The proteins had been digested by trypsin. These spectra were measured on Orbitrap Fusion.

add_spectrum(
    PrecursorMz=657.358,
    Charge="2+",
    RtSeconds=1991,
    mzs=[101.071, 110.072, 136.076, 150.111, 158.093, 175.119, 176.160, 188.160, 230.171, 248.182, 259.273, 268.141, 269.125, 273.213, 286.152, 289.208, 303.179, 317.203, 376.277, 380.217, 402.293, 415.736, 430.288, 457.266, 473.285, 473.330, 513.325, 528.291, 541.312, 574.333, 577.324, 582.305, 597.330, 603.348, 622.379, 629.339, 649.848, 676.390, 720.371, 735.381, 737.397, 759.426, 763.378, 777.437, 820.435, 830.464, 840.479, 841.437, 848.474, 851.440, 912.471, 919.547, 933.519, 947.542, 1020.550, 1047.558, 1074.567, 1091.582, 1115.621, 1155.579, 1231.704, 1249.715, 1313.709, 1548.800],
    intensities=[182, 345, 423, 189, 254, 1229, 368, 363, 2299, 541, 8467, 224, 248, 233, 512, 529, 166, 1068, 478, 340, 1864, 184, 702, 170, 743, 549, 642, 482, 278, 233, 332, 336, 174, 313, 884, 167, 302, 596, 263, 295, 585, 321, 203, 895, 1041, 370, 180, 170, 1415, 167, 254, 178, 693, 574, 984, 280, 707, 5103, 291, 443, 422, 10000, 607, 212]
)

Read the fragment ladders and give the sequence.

The 2+ precursor ion, m/z 657.358, has neutral mass 1312.701 Da.

Series: y; read from: C-terminus; start: water plus a proton (19.018):
y1 175.119: +156.101 = R
y2 303.179: +128.060 = Q
y4 473.285: +170.106 = maybe A + V, or G + L/I; order not shown
y5 574.333: +101.048 = T
y6 737.397: +163.064 = Y
Gap between the last y ion and the whole peptide (MH+): 576.31 = unidentified residues

b ladder from the N-terminus, baseline proton = 1.007:
b1 317.203: +316.196 = S with the terminal +229.16
b2 430.288: +113.085 = L/I
b3 577.324: +147.036 = M(+15.99)
b5 841.437: +264.113 = maybe T + Y; order not shown
b6 912.471: +71.034 = A
Last b ion to MH+ minus water: 383.23 = unidentified residues

Between the cleavages of b 912.471 and y 303.179, by the precursor mass: 99.07 = V

The spectrum matches [+229.1629]-SIM[+15.9949]YTAVQR, whose calculated mass is 1312.701 Da. The masses do not tell L from I, so that choice is not read from the ladders.

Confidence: 99%
Fragment annotation:
- tag ion, 230.17
- a2, 402.29
- b6-CH4SO, 848.47
- y1, 175.12
- b1, 317.20
- y7-CH4SO, 820.44
- b5-CH4SO, 777.44
- y4, 473.29
- b2, 430.29
- y8-CH4SO, 933.52
- b3-CH4SO, 513.33
- p, 1313.71
- b4-CH4SO, 676.39
- y6, 737.40
- b7-CH4SO, 947.54
- a1, 289.21
- y2-NH3, 286.15
- imm. Y, 136.08
- b3, 577.32
- y6-NH3, 720.37
- b6, 912.47
- y1-NH3, 158.09
- y5, 574.33
- imm. Q, 101.07
- b5, 841.44
- y2, 303.18